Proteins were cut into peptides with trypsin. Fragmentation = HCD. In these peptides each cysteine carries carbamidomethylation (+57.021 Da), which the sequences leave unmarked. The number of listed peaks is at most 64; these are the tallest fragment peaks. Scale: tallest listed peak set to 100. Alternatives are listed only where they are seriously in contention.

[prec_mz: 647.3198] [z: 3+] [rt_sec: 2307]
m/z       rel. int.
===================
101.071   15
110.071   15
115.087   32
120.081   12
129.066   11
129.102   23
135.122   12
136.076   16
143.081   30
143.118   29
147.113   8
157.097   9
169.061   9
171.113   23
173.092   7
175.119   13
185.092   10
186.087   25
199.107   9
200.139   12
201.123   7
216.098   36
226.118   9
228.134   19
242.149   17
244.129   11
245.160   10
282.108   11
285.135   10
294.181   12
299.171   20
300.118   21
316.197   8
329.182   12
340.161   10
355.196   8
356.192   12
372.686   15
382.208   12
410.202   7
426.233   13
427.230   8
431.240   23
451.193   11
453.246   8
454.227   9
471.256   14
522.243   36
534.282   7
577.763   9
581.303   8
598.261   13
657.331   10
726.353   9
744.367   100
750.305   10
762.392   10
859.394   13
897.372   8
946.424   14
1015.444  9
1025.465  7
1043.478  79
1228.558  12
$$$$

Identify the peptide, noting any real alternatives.
AATNLAGIGQPSDPSEHFK, 99%

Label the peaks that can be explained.
immonium Q	101.071
immonium H	110.071
a(2)	115.087
immonium F	120.081
int. AG	129.066
y(1)-H2O	129.102
b(2)	143.081
int. GI-CO	143.118
y(1)	147.113
int. PS-CO	157.097
int. GI	171.113
int. AT	173.092
int. PS	185.092
int. GQ	186.087
int. NL-CO	200.139
int. TN	216.098
b(3)-H2O	226.118
int. NL	228.134
int. LAG	242.149
b(3)	244.129
int. PSD-H2O	282.108
int. HF	285.135
y(2)	294.181
int. NLA	299.171
int. PSD	300.118
int. TNL	329.182
b(4)-H2O	340.161
int. NLAG	356.192
y(6)^2	372.686
y(3)	431.240
int. PSEH	451.193
b(5)-H2O	453.246
b(5)-NH3	454.227
b(5)	471.256
y(9)^2	522.243
y(10)-NH3^2	577.763
b(7)-H2O	581.303
int. PSEHF	598.261
y(6)-H2O	726.353
y(6)	744.367
y(7)	859.394
y(8)	946.424
y(9)-H2O	1025.465
y(9)	1043.478
y(11)	1228.558

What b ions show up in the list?
b2, b3 and b5.

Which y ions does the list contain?
y1, y2, y3, y6, y7, y8, y9 and y11.

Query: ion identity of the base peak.
m/z 744.367 represents y(6), namely the last 6 residues (PSEHFK), charge 1+.

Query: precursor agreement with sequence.
Computed m/z 647.3218, giving -3.1 ppm error.